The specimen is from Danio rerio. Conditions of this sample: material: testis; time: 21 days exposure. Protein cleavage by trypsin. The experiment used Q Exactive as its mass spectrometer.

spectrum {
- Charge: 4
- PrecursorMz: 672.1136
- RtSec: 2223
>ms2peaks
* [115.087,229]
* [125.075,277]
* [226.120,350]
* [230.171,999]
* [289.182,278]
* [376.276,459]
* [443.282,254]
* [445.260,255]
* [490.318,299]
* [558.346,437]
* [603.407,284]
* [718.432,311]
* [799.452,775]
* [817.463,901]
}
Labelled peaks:
m/z 230.171: tag ion
m/z 817.463: b6
m/z 799.452: b6-18
m/z 376.276: y1
m/z 558.346: b3
m/z 226.120: PQ internal
m/z 718.432: y4
m/z 490.318: y2
m/z 603.407: y3
m/z 445.260: b2
Candidate: (+229.16)-SQLTGTVNVEVDAAPQQDLNK(+229.16) (prob. 90%)
Mods: a TMT 6/10/11-plex tag on the N-terminus and a TMT 6/10/11-plex tag on K21 | Precursor mass error: -5.0 ppm | Explained intensity: 83% | Bond coverage: 7 of 20 | From protein: Keratin 94 isoform X1 (krt94, A0AC58GR59) | Precursor neutral mass: 2684.425 Da